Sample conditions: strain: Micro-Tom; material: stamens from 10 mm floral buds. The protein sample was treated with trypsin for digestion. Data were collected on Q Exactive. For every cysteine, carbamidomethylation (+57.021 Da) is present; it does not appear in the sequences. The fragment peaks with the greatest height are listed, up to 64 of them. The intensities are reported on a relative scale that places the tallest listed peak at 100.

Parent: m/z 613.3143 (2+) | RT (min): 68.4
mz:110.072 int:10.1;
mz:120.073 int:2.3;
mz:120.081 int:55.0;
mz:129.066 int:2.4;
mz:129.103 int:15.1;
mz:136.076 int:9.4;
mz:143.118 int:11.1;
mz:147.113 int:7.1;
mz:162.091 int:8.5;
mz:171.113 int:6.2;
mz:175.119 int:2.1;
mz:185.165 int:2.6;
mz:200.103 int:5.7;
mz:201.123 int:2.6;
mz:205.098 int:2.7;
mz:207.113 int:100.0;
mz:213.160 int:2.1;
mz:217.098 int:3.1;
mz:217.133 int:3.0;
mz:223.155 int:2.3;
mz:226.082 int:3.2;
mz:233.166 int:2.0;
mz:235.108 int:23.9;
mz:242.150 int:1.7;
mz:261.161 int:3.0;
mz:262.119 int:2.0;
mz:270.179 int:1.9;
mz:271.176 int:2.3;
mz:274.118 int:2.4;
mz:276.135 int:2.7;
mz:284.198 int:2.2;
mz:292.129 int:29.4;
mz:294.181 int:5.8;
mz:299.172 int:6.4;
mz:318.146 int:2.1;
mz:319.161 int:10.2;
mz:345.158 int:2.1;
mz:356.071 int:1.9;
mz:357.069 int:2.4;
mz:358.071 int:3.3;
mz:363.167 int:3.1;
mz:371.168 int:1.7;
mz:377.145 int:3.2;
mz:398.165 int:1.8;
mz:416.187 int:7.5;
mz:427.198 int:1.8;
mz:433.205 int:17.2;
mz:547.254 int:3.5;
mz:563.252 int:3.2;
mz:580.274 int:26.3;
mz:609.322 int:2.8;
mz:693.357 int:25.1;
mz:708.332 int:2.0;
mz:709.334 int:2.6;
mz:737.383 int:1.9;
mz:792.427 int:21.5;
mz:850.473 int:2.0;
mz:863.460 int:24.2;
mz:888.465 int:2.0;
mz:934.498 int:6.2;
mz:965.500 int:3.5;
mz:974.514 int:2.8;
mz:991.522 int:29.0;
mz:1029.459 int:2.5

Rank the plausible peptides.
* SFGAAVIFNGDK (very high, 99%)

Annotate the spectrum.
120.081 = immonium F; 129.066 = internal GA; 129.103 = y1-H2O; 143.118 = internal AV-CO; 147.113 = y1; 171.113 = internal AV; 185.165 = internal VI-CO; 200.103 = internal GAA; 205.098 = internal FG; 207.113 = a2; 213.160 = internal VI; 217.098 = b2-H2O; 233.166 = internal IF-CO; 235.108 = b2; 242.150 = internal AAV; 261.161 = internal IF; 262.119 = internal FN; 274.118 = b3-H2O; 276.135 = internal FGA; 284.198 = internal AVI; 292.129 = b3; 299.172 = internal GAAV; 319.161 = y3; 345.158 = b4-H2O; 363.167 = b4; 433.205 = y4; 563.252 = y5-NH3; 580.274 = y5; 693.357 = y6; 792.427 = y7; 863.460 = y8; 934.498 = y9; 991.522 = y10

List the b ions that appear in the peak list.
b2, b3 and b4.